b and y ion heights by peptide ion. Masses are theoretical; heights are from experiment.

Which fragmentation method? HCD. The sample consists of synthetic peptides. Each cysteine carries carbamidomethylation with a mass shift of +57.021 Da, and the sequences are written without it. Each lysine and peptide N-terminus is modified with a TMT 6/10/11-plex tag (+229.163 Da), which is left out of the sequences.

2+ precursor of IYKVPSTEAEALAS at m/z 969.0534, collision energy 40
106.050 | 3 y1
177.087 | 9 y2
343.254 | 43 b1
506.318 | 19 b2
624.392 | 20 b7++
688.913 | 100 b8++
724.432 | 65 b9++
788.953 | 82 b10++
824.472 | 21 b11++
863.576 | 27 b3
962.644 | 18 b4
1146.729 | 1 b6

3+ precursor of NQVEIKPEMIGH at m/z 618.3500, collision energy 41
156.077 | 100 y1
213.098 | 56 y2
229.115 | 1 y4++
326.182 | 7 y3
344.213 | 16 b1
457.223 | 3 y4
472.272 | 28 b2
571.340 | 15 b3
585.866 | 49 b6++
634.392 | 5 b7++
683.318 | 5 y6
698.914 | 71 b8++
700.383 | 34 b4
764.434 | 18 b9++
813.467 | 15 b5
820.976 | 2 b10++
849.487 | 3 b11++

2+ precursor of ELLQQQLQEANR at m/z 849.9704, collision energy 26
175.119 | 46 y1
289.162 | 12 y2
359.213 | 100 b1
360.199 | 57 y3
472.297 | 79 b2
489.242 | 24 y4
585.381 | 82 b3
617.300 | 30 y5
670.868 | 6 y11++
713.440 | 66 b4
730.384 | 26 y6
858.443 | 36 y7
969.557 | 50 b6
986.501 | 55 y8
1082.641 | 41 b7
1114.560 | 74 y9
1210.699 | 28 b8
1227.644 | 59 y10
1339.742 | 38 b9
1340.728 | 79 y11
1410.779 | 13 b10
1524.822 | 21 b11

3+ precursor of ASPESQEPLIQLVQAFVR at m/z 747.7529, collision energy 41
175.119 | 44 y1
274.187 | 7 y2
301.207 | 32 b1
388.239 | 76 b2
421.256 | 14 y3
492.293 | 21 y4
614.335 | 98 b4
620.352 | 31 y5
701.367 | 38 b5
719.420 | 61 y6
829.425 | 49 b6
832.504 | 47 y7
958.468 | 100 b7
960.562 | 64 y8
1055.521 | 11 b8
1073.647 | 39 y9
1168.605 | 13 b9
1186.731 | 13 y10
1283.783 | 31 y11